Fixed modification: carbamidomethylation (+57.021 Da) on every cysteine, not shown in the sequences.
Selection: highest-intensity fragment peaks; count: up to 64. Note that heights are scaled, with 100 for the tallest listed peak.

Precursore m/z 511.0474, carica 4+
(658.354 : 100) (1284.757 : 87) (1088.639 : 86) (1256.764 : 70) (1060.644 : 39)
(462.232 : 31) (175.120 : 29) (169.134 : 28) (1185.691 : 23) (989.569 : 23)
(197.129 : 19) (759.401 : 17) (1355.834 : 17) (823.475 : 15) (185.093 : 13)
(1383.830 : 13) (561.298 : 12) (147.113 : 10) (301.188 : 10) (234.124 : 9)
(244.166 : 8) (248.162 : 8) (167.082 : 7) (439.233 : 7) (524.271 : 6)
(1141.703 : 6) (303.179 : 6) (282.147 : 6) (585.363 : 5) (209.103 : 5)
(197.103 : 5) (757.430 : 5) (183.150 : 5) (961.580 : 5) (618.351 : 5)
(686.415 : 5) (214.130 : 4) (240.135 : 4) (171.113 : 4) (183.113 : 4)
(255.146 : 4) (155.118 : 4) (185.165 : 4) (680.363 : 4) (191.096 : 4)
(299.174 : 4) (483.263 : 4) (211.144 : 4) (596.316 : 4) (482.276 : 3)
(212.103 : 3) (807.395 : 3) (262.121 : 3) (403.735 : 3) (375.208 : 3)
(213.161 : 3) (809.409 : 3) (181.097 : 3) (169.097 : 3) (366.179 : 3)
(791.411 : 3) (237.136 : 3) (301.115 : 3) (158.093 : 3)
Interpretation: GRPVRPGTPAVPVVPVTADR
Probability correct: 99%
Calculated monoisotopic mass: 2040.1592 Da
Mass error: +0.6 ppm
Explained intensity: 72%
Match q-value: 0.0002
Protein match: Acetyltransferase (GNAT) family protein (SRIMR7_06550, A0ABY3YWB4)
Residues: 165-184
Order not shown by the fragments: G1-R2, P3-A10, A18-D19
Fragment assignments: 158.09 y1-NH3, 169.10 internal PA, 169.13 internal PV-CO, 171.11 internal AV, 175.12 y1, 181.10 y3(2+), 197.10 b2-NH3, 197.13 internal PV, 214.13 b2, 462.23 y4, 561.30 y5, 658.35 y6, 757.43 y7, 961.58 a10, 989.57 b10, 1060.64 a11, 1088.64 b11, 1185.69 b12, 1256.76 a13, 1284.76 b13, 1355.83 a14, 1383.83 b14

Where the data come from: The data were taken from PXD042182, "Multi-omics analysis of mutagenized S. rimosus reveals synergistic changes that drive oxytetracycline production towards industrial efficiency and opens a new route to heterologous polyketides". Derived from Streptomyces rimosus subsp. rimosus. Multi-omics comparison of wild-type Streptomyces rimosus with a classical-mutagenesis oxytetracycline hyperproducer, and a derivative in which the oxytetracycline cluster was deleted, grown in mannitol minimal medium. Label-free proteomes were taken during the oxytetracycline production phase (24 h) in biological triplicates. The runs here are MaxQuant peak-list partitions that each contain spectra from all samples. Conditions of this sample: material: cells. Proteolysis was carried out with trypsin. Acquired on Q Exactive HF. Note that fragments of known charge are reported as if singly charged.